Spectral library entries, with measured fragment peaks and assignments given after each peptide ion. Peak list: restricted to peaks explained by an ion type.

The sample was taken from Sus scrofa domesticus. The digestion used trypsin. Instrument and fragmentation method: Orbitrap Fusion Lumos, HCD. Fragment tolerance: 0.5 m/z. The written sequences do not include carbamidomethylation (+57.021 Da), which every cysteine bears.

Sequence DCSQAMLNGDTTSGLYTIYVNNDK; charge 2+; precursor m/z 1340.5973
276.15 159 b2
376.09 87 y3
473.17 191 y4-NH3 or b4-H2O
490.17 469 y4
534.19 71 a5
562.23 365 b5
571.26 77 y5-H2O
589.25 350 y5
590.15 146 y5 isotope
675.18 143 b6-H2O
693.21 235 b6
694.16 92 b6 isotope
735.21 113 y6-NH3 or y13-H2O^2
752.27 999 y6
753.28 482 y6 isotope
789.26 94 b7-NH3
806.23 157 b7
865.37 218 y7
966.40 358 y8
967.42 277 y8 isotope
1129.49 336 y9
1130.48 136 y9 isotope
1299.46 120 y11
1300.60 120 y11 isotope
1760.71 117 y16
1857.67 73 y17-NH3
Confidence: very high